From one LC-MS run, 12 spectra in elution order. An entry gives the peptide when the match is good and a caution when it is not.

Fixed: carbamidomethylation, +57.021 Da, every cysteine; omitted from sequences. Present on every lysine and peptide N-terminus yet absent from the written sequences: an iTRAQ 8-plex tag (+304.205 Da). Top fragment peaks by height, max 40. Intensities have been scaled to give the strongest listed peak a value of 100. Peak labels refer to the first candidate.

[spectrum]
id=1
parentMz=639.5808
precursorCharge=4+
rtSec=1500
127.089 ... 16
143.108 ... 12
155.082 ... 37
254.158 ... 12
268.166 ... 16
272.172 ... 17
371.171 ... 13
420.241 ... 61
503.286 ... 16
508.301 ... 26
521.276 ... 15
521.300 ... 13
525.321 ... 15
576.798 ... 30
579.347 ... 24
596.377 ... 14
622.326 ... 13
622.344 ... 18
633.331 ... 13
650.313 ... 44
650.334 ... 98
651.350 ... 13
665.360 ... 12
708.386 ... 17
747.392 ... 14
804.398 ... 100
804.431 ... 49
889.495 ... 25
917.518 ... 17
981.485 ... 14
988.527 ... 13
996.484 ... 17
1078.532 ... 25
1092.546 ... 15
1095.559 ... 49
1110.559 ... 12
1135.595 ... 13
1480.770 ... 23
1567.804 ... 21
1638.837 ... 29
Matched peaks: 272.172 -> y2 +PR | 525.321 -> y4 +PR | 1095.559 -> y10 | 576.798 -> y11++ +G | 633.331 -> y12++ +L | 1480.770 -> y15 +GGT | 1567.804 -> y16 +S | 1638.837 -> y17 +A | 420.241 -> b1 +D | 650.334 -> b3 +TE | 747.392 -> b4 +P | 804.398 -> b5 +G | 988.527 -> b7 +LA | 508.301 -> y4-NH3 | 579.347 -> y5-NH3 | 708.386 -> y6-NH3 | 981.485 -> y9-NH3 | 1078.532 -> y10-NH3 | 503.286 -> b2-H2O | 622.344 -> a3 | 127.089 -> internal PG-CO | 155.082 -> internal PG | 268.166 -> internal PGL
Candidates, best first:
- DTEPGLASGGTLGPSGEEAPRPR (99%)
Precursor neutral mass: 2554.294 Da

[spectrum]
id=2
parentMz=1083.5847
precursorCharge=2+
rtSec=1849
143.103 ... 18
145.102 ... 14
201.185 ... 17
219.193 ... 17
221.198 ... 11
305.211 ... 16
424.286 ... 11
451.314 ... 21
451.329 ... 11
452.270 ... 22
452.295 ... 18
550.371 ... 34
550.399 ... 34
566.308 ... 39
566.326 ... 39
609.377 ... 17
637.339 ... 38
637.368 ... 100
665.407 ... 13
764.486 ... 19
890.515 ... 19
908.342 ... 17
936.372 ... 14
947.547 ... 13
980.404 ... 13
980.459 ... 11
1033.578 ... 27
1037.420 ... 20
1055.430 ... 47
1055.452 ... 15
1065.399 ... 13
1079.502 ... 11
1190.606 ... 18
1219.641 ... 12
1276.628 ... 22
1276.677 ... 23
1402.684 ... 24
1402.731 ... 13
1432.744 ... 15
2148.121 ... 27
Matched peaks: 451.314 -> y1 +K | 665.407 -> y3 +DV | 764.486 -> y4 +V | 1033.578 -> y7 +GPD | 1219.641 -> y9 +GE | 1276.677 -> y10 +G | 1432.744 -> y12 +GV | 566.326 -> b2 +FN | 637.368 -> b3 +A | 890.515 -> b6 +PGV | 1190.606 -> b10 | 1402.684 -> b12 +PD | 424.286 -> a1 | 609.377 -> a3 | 305.211 -> tag ion
Candidates, best first:
- FNAPGVGGEGPDVDVK (99%)
Precursor neutral mass: 2165.155 Da

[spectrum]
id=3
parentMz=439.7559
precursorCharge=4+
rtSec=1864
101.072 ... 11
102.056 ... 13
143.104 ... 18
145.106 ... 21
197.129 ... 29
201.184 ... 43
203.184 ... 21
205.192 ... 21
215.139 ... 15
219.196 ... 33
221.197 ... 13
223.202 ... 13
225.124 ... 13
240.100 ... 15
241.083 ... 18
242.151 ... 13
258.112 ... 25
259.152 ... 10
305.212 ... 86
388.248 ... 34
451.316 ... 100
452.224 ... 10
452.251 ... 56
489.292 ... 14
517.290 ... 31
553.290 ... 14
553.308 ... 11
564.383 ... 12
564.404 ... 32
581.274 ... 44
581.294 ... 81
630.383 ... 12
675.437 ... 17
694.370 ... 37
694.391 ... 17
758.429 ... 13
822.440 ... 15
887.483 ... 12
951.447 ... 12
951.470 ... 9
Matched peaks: 451.316 -> y1 +K | 564.404 -> y2 +L | 452.251 -> b1 +M[Oxidation] | 581.294 -> b2 +E | 694.370 -> b3 +I | 822.440 -> b4 +Q | 951.470 -> b5 +E | 675.437 -> y3-NH3 | 630.383 -> b3-CH4SO | 887.483 -> b5-CH4SO | 553.290 -> a2 | 101.072 -> Imm-Q | 102.056 -> Imm-E | 305.212 -> tag ion
Candidates, best first:
- M[Oxidation]EIQEIQLK (50%)
- M[Oxidation]ELQEIQLK (50%)
Precursor neutral mass: 1754.994 Da

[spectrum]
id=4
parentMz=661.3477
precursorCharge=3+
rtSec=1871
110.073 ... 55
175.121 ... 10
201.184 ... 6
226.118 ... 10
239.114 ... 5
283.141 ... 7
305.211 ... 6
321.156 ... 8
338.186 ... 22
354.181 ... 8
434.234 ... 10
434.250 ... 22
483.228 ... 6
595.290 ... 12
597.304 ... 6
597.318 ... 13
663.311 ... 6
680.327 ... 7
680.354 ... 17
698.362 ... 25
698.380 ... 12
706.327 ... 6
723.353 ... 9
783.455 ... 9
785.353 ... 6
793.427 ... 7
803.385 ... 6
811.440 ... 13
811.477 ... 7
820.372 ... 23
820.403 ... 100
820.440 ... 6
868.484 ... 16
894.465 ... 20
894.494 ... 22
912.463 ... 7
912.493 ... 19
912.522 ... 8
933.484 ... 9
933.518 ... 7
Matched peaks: 175.121 -> y1 +R | 338.186 -> y2 +Y | 595.290 -> y5 +GAE | 723.353 -> y6 +Q | 820.403 -> y7 +P | 933.484 -> y8 +L | 434.250 -> b1 +E | 597.318 -> b2 +Y | 698.362 -> b3 +T | 811.440 -> b4 +L | 912.493 -> b5 +T | 321.156 -> y2-NH3 | 706.327 -> y6-NH3 | 803.385 -> y7-NH3 | 680.354 -> b3-H2O | 793.427 -> b4-H2O | 894.494 -> b5-H2O | 783.455 -> a4 | 226.118 -> internal PQ | 239.114 -> internal TH | 283.141 -> internal PQG | 354.181 -> internal PQGA | 110.073 -> Imm-H
Candidates, best first:
- EYTLTHLPQGAEYR (99%)
Precursor neutral mass: 1981.021 Da

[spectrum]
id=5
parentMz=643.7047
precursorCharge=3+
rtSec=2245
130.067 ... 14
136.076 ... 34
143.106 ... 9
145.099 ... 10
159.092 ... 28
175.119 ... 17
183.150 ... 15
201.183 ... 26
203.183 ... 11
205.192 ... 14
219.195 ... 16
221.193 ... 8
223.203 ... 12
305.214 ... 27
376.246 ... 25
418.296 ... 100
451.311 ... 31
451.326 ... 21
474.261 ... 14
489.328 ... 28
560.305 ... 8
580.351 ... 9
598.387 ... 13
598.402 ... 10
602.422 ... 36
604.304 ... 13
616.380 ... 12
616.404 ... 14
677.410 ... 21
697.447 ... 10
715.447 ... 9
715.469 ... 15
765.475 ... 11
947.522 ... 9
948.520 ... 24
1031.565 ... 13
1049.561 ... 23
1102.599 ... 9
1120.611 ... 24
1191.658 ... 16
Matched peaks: 451.311 -> y1 +K | 580.351 -> y2 +E | 418.296 -> b1 +L | 489.328 -> b2 +A | 677.410 -> b4 +TS
Candidates, best first:
- LATSISETLEEK (90%)
Precursor neutral mass: 1928.092 Da

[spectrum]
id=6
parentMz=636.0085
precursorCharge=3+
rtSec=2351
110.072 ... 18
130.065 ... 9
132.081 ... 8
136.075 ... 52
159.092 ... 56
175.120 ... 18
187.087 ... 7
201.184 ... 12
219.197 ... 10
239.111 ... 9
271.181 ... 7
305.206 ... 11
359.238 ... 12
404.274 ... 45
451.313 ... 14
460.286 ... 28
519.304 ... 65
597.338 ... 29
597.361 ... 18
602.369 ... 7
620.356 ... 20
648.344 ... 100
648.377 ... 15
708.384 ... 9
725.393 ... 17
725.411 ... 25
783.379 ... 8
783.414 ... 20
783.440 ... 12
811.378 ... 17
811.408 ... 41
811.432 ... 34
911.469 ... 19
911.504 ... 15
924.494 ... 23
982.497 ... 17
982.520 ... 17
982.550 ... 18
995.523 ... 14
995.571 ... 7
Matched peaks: 175.120 -> y1 +R | 359.238 -> y3 +AL | 460.286 -> y4 +T | 597.338 -> y5 +H | 725.411 -> y6 +Q | 911.469 -> y7 +W | 982.520 -> y8 +A | 404.274 -> b1 +V | 519.304 -> b2 +D | 648.344 -> b3 +E | 811.408 -> b4 +Y | 924.494 -> b5 +L | 995.523 -> b6 +A | 271.181 -> y2-NH3 | 708.384 -> y6-NH3 | 620.356 -> a3 | 783.414 -> a4 | 239.111 -> internal HT | 110.072 -> Imm-H | 136.075 -> Imm-Y | 159.092 -> Imm-W
Candidates, best first:
- VDEYLAWQHTALR (99%)
Precursor neutral mass: 1905.004 Da

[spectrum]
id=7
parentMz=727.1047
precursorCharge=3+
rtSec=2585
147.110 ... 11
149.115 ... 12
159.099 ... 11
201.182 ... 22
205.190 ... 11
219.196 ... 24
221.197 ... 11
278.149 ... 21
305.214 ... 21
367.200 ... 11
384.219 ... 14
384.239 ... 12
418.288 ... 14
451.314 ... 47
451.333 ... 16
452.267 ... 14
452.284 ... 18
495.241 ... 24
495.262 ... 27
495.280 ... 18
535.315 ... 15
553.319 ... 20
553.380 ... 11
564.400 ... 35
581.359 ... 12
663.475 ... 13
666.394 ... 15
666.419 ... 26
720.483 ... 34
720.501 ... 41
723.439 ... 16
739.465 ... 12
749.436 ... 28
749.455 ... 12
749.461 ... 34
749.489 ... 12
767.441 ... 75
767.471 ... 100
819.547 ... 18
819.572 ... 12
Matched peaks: 451.314 -> y1 +K | 564.400 -> y2 +L | 663.475 -> y3 +V | 720.501 -> y4 +G | 819.572 -> y5 +V | 452.284 -> b1 +F | 553.319 -> b2 +T | 666.419 -> b3 +I | 767.471 -> b4 +T | 535.315 -> b2-H2O | 749.455 -> b4-H2O | 367.200 -> internal PPTA | 495.262 -> internal PPTAQ | 305.214 -> tag ion
Candidates, best first:
- FTITPPTAQVVGVLK (90%)
Precursor neutral mass: 2178.292 Da

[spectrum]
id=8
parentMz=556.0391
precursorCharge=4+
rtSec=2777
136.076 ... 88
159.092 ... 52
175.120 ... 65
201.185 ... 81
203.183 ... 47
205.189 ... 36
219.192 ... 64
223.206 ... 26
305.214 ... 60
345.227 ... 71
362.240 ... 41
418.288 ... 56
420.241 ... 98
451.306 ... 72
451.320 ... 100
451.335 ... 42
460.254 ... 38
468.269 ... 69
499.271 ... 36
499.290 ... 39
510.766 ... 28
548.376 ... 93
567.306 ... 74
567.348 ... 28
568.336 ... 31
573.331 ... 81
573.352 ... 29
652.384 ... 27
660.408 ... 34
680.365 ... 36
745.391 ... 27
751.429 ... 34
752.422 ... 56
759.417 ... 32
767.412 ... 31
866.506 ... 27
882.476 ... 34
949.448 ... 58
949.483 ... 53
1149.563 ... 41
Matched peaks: 175.120 -> y1 +R | 345.227 -> y3 +AV | 460.254 -> y4 +D | 573.331 -> y5 +L | 362.240 -> b1 +G | 499.290 -> b2 +H | 949.483 -> b6 | 510.766 -> b7++ +A | 1149.563 -> b8 +E | 745.391 -> b4-H2O | 136.076 -> Imm-Y | 305.214 -> tag ion
Candidates, best first:
- GHYTEGAELAESVLDAVR (99%)
Precursor neutral mass: 2220.127 Da

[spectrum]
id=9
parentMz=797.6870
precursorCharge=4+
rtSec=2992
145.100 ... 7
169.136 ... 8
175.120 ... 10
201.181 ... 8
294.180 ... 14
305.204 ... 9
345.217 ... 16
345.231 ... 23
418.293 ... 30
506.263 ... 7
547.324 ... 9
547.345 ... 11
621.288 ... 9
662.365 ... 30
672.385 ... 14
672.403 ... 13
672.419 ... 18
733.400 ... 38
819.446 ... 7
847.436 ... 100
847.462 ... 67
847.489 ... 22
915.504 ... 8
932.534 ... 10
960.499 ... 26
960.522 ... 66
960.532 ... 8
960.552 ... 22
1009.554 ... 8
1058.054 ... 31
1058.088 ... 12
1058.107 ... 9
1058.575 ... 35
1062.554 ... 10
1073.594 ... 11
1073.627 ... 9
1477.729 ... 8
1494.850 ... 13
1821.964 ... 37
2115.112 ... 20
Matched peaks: 175.120 -> y1 +R | 345.231 -> y3 +AV | 672.403 -> y6 +LVD | 915.504 -> y8 +QD | 1062.554 -> y9 +F | 1494.850 -> y10 +K | 1821.964 -> y13 +PDD | 1009.554 -> y15++ +PV | 2115.112 -> y16 +P | 1058.088 -> y16++ | 418.293 -> b1 +I | 547.345 -> b2 +E | 662.365 -> b3 +D | 733.400 -> b4 +A | 847.436 -> b5 +N | 960.532 -> b6 +L | 1073.627 -> b7 +I | 819.446 -> a5 | 932.534 -> a6 | 294.180 -> internal PPV | 506.263 -> internal PPVPD | 621.288 -> internal PPVPDD
Candidates, best first:
- IEDANLIPPVPDDKFQDLVDAVR (99%)
Precursor neutral mass: 3186.719 Da

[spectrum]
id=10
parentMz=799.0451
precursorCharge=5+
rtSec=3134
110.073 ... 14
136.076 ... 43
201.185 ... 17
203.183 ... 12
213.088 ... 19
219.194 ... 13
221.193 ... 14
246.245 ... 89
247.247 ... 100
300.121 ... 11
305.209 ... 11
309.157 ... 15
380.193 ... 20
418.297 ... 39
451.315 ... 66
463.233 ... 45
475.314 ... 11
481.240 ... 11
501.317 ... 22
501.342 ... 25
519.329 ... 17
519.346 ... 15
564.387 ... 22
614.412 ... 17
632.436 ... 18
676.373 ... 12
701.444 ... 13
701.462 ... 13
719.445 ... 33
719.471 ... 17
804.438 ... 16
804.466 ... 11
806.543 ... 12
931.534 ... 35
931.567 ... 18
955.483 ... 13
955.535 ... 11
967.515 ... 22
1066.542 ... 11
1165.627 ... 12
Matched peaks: 451.315 -> y1 +K | 806.543 -> y4 +ELL | 418.297 -> b1 +L | 519.346 -> b2 +T | 632.436 -> b3 +I | 719.471 -> b4 +S | 931.534 -> b6 +PD | 1165.627 -> b8 +YA | 501.342 -> b2-H2O | 614.412 -> b3-H2O | 701.444 -> b4-H2O | 300.121 -> internal SPD | 309.157 -> internal PPN | 380.193 -> internal PPNA | 481.240 -> internal PPNAT | 110.073 -> Imm-H | 136.076 -> Imm-Y
Candidates, best first:
- LTISPDYAYGATGHPGIIPPNATLVFDVELLK (90%)
Precursor neutral mass: 3990.189 Da

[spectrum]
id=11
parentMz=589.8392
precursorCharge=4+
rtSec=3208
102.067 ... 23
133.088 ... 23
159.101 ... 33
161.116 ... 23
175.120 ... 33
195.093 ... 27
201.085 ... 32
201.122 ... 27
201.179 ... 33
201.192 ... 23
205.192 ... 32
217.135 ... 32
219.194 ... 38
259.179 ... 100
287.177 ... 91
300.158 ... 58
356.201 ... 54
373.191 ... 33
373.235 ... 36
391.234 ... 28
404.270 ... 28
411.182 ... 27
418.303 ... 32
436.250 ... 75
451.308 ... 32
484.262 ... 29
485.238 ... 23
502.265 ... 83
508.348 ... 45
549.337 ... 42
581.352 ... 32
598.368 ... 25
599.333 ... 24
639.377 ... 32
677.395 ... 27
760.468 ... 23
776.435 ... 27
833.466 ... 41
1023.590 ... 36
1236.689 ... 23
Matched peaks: 508.348 -> y2 +GK | 1023.590 -> y7 | 418.303 -> b1 +L | 581.352 -> b2 +Y
Candidates, best first:
- LYPAAVDTVVAIMAEGK (90%)
Precursor neutral mass: 2355.328 Da

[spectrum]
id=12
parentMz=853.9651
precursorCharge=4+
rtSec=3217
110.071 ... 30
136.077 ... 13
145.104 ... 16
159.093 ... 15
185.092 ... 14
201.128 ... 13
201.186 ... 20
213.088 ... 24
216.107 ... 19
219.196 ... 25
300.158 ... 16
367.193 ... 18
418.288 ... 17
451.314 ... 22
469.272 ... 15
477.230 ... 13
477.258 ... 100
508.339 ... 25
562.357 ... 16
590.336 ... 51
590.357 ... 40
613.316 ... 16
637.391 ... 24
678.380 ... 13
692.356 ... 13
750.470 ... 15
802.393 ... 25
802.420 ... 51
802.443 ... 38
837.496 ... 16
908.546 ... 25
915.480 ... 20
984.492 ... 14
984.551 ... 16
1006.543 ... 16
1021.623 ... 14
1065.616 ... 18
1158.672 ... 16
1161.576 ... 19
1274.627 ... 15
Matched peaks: 451.314 -> y1 +K | 508.339 -> y2 +G | 637.391 -> y3 +E | 750.470 -> y4 +L | 837.496 -> y5 +S | 908.546 -> y6 +A | 1021.623 -> y7 +L | 1158.672 -> y8 +H | 477.258 -> b2 +GD | 590.336 -> b3 +I | 802.420 -> b5 +PD | 562.357 -> a3 | 185.092 -> internal PS | 213.088 -> internal PD | 613.316 -> internal PSSLLD | 110.071 -> Imm-H
Candidates, best first:
- GDIPDLSQAPSSLLDALEQHLASLEGK (90%)
Precursor neutral mass: 3411.831 Da

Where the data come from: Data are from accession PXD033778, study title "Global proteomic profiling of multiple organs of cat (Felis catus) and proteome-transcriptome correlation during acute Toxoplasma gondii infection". Sample from Felis catus. Sample conditions: time: 7 days post-infection. Digestion protease: trypsin. MS/MS acquired on TripleTOF 5600.